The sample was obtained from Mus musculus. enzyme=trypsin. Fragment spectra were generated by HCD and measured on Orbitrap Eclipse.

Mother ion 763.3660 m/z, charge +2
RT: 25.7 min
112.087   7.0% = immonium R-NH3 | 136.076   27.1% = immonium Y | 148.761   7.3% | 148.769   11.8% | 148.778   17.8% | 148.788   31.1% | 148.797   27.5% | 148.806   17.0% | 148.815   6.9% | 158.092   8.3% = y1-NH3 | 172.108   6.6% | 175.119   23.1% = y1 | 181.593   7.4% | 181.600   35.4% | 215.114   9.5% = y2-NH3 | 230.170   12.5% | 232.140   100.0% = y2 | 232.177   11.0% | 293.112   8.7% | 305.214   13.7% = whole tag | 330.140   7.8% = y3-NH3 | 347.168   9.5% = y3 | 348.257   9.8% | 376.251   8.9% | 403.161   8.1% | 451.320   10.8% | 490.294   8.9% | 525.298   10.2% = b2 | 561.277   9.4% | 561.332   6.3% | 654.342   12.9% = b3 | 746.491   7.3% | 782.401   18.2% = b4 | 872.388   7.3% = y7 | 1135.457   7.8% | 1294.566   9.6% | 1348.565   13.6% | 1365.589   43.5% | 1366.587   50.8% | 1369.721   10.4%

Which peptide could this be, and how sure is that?
(tmtpro)-GYEQYAYDGR
Estimated confidence: 0.99

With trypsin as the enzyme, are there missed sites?
Count: 0.

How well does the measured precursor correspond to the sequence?
+0.3 ppm, based on a calculated m/z of 763.3658.

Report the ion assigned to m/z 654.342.
The ion b3 accounts for m/z 654.342: the first 3 residues (GYE), charge 1+.